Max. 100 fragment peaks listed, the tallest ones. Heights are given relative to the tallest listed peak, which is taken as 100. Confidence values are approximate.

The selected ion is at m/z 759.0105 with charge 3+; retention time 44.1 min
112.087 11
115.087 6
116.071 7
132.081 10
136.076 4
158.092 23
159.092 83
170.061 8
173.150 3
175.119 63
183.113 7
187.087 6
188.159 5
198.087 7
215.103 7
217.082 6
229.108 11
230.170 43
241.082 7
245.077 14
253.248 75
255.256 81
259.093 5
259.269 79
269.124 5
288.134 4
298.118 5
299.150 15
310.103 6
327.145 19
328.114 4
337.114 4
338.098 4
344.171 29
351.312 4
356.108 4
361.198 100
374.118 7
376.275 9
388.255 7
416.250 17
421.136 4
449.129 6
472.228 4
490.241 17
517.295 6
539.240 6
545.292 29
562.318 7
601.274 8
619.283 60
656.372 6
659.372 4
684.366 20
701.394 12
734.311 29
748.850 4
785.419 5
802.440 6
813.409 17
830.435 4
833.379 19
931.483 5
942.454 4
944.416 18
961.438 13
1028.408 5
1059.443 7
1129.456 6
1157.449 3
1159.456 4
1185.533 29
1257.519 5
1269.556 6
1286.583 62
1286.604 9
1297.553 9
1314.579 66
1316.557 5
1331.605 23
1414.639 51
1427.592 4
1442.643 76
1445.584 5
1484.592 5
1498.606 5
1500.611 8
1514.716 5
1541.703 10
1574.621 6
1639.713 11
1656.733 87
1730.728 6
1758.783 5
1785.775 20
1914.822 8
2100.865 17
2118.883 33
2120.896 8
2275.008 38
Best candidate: [+229.1629]-WEREED[-18.0106]EEQVDEEWR
Posterior probability: 65%
Alternatives: [+229.1629]-WEREEDE[-18.0106]EQVDEEWR, probability 25%
The fragments leave the site open.
Peak labels (best match): 361.198 -> y2; 1656.733 -> b11; 159.092 -> imm. W; 1442.643 -> b9; 1314.579 -> b8; 175.119 -> y1; 1286.583 -> a8; 619.283 -> y4; 1414.639 -> a9; 230.170 -> tag ion; 2275.008 -> precursor; 734.311 -> y5; 545.292 -> b2; 1185.533 -> b7; 344.171 -> y2-NH3; 158.092 -> y1-NH3; 684.366 -> b3-NH3; 1785.775 -> b12; 833.379 -> y6; 944.416 -> y7-NH3; 813.409 -> b4-NH3; 416.250 -> b1; 490.241 -> y3; 245.077 -> internal DE; 961.438 -> y7; 701.394 -> b3; 112.087 -> imm. R-NH3; 1639.713 -> b11-NH3; 1541.703 -> b10; 1297.553 -> b8-NH3; 601.274 -> y4-H2O; 1914.822 -> b13; 388.255 -> a1; 241.082 -> internal EE-H2O; 215.103 -> internal VD; 374.118 -> internal DEE; 1574.621 -> y12; 217.082 -> internal DE-CO; 1730.728 -> y13; 802.440 -> a4; 517.295 -> a2; 259.093 -> internal EE; 1445.584 -> y11; 356.108 -> internal EED[-18.0106]; 338.098 -> internal EED[-18.0106]-H2O; 942.454 -> b5-NH3; 830.435 -> b4; 472.228 -> y3-H2O

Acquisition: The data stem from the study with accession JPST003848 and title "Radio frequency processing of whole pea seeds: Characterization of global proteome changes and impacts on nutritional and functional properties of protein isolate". The material is from Lathyrus oleraceus subsp. oleraceus. Conditions of this sample: material: seed protein isolate. For digestion, trypsin was used. Instrument: Q Exactive.